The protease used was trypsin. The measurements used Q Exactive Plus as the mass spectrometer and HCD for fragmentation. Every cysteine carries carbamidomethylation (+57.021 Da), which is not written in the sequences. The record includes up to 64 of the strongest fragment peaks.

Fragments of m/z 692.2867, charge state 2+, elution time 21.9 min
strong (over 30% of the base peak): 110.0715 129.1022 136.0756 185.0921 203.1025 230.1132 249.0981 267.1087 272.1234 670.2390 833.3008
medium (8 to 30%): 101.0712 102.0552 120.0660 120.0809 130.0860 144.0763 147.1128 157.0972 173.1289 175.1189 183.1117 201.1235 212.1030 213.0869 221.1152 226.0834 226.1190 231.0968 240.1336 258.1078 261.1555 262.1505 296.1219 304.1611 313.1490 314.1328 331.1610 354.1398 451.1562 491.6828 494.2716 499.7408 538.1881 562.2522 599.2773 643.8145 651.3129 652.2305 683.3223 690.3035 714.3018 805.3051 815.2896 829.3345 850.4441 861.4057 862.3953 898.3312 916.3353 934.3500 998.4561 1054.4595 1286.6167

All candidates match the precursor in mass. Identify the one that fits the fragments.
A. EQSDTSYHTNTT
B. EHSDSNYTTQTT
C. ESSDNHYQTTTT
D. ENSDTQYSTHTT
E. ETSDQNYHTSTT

B: EHSDSNYTTQTT. b and y ions matched in the spectrum: 3 for A, 7 for B, 4 for C, 2 for D and 3 for E.

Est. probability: 99%
Peaks accounted for: 101.07 -> Q immonium, 102.06 -> a1, 110.07 -> H immonium, 120.07 -> y1, 136.08 -> Y immonium, 203.10 -> y2-H2O, 221.12 -> y2, 249.10 -> b2-H2O, 267.11 -> b2, 331.16 -> y3-H2O, 354.14 -> b3, 451.16 -> b4-H2O, 538.19 -> b5-H2O, 652.23 -> b6-H2O, 670.24 -> b6, 805.31 -> a7, 815.29 -> b7-H2O, 833.30 -> b7, 916.34 -> b8-H2O, 934.35 -> b8